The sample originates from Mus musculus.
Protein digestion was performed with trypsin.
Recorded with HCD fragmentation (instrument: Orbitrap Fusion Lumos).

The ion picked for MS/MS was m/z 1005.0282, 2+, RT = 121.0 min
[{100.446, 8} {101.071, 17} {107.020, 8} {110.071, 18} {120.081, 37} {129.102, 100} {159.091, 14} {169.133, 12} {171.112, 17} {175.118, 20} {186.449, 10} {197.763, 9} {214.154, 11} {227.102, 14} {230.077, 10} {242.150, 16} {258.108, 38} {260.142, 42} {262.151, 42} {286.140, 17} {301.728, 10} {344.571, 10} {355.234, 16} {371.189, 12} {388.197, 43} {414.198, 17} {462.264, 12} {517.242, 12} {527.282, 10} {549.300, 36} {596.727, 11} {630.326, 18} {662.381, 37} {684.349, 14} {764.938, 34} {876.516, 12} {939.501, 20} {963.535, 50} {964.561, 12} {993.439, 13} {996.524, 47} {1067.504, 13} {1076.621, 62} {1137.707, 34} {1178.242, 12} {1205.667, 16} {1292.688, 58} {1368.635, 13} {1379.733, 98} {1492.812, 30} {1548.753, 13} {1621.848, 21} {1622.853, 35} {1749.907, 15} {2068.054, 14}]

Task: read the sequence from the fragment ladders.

Given a precursor m/z of 1005.0282 and a charge of 2+, the neutral mass equals 2008.042 Da.

In the y series, reading runs from the C-terminus and begins at water plus a proton (19.018):
y1 175.118: +156.100 = R
y2 262.151: +87.033 = S
y4 462.264: +200.113 = perhaps L/I + S, or T + V (order unknown)
y5 549.300: +87.036 = S
y6 662.381: +113.081 = L/I
y8 876.516: +214.135 = perhaps L/I + T (order unknown)
y9 963.535: +87.019 = S
y10 1076.621: +113.086 = L/I
y11 1205.667: +129.046 = E
y12 1292.688: +87.021 = S
y13 1379.733: +87.045 = S
y14 1492.812: +113.079 = L/I
y15 1621.848: +129.036 = E
y16 1749.907: +128.059 = Q
How far from the last y ion to MH+? 259.14 = perhaps K + M (order unknown)

Beginning at a proton (1.007), read the b ions from the N-terminus:
b2 260.142: +259.135 = perhaps K + M (order unknown)
b3 388.197: +128.055 = Q
b4 517.242: +129.045 = E
b5 630.326: +113.084 = L/I

Sequence with mass gaps: <gap 259.135>QELSSELS<gap 214.135>LS<gap 200.113>SR. Mass does not tell L from I, so L stands for either.

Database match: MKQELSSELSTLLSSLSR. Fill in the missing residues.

259.135 = MK (calculated 259.135)
214.135 = TL (calculated 214.132)
200.113 = SL (calculated 200.116)
Peptide mass: 2008.051 Da (calculated).

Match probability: 99%
Interpreted peaks: y1+ (175.118); y2+ (262.151); y4+ (462.264); y5+ (549.300); y6+ (662.381); y8+ (876.516); y9+ (963.535); y10+ (1076.621); y11+ (1205.667); y12+ (1292.688); y13+ (1379.733); y14+ (1492.812); y15+ (1621.848); y16+ (1749.907); y17++ (939.501); b2+ (260.142); b3+ (388.197); b4+ (517.242); b5+ (630.326); parent-NH3++ (996.524); int(QE) (258.108); int(QEL) (371.189); imm Q (101.071); y15+ M+1 (1622.853)